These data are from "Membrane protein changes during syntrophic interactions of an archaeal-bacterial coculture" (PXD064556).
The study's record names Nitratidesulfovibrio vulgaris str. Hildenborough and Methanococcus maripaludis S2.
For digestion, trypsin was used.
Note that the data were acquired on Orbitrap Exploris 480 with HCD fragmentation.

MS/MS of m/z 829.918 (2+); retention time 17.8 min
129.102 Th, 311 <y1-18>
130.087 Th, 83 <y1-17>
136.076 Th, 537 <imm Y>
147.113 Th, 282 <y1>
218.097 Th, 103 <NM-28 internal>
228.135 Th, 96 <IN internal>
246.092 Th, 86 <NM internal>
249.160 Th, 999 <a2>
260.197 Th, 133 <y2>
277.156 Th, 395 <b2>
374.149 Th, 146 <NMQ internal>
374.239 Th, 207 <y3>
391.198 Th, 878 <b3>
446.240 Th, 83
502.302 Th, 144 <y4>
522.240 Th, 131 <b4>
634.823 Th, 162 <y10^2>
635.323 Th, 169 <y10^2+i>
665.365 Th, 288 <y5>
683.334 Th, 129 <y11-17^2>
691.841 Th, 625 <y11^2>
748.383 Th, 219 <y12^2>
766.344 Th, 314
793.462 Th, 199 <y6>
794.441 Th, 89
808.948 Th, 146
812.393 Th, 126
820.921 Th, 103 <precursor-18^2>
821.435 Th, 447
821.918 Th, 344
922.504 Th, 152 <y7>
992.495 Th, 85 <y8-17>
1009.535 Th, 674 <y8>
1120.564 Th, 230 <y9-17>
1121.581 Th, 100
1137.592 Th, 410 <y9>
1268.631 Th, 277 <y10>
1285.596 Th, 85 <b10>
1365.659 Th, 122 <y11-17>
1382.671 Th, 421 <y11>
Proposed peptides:
#1 YINMQSEKYQNLK | 0.99
Elemental formula: C73H115N19O23S; Theoretical neutral mass: 1657.8134 Da; Source protein: Uncharacterized protein (MMP0948, Q6LYP2); Location: 87-99; Organism: Methanococcus maripaludis; Precursor neutral mass: 1657.821 Da; Order taken from the database: none